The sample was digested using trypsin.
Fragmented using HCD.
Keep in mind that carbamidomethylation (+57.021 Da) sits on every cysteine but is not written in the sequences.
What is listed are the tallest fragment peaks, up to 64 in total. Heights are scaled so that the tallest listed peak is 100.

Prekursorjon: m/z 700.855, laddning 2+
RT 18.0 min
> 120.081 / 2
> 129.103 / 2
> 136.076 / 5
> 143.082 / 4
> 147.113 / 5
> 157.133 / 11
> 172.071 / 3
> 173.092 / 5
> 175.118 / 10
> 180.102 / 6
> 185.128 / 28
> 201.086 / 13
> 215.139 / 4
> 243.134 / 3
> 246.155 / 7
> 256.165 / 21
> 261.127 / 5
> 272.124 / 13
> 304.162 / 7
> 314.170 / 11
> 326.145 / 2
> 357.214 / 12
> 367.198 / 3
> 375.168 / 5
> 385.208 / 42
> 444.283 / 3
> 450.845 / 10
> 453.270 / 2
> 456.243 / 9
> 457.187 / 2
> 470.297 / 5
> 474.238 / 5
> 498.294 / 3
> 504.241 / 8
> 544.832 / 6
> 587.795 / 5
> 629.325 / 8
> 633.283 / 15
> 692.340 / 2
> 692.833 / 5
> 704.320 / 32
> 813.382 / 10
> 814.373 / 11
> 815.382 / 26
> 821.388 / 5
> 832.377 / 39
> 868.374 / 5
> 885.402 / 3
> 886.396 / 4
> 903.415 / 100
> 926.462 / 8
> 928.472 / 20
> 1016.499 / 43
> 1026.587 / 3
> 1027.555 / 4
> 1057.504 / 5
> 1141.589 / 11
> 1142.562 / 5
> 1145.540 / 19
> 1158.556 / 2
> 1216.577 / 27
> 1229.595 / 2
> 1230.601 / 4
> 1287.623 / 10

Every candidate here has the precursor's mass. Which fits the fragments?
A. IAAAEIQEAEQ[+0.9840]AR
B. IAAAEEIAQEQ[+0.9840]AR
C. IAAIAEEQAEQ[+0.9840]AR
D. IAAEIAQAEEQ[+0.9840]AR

Pick D, IAAEIAQAEEQ[+0.9840]AR. Number of matched b and y ions: 11 for A, 9 for B, 9 for C and 15 for D.

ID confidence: 99%
Peak identities: int. AA at 143.082, a_2 at 157.133, int. AE-CO at 173.092, y_1 at 175.118, b_2 at 185.128, int. AE at 201.086, int. EI-CO at 215.139, int. EI at 243.134, y_2 at 246.155, b_3 at 256.165, int. AAE at 272.124, int. AEI at 314.170, a_4 at 357.214, b_4-H2O at 367.198, b_4 at 385.208, a_5 at 470.297, b_5 at 498.294, y_4 at 504.241, y_5 at 633.283, precursor-NH3^2 at 692.340, y_6 at 704.320, y_7-H2O at 814.373, y_7 at 832.377, y_8-H2O at 885.402, y_8-NH3 at 886.396, y_8 at 903.415, y_9 at 1016.499, y_10 at 1145.540, y_11 at 1216.577, y_12 at 1287.623
Looks chimeric with: IM[+15.9949]NVIGEPIDER [z=2] - b_2 at 261.127, y_2 at 304.162, b_3 at 375.168, b_4 at 474.238, y_5 at 629.325, y_8 at 928.472, y_10 at 1141.589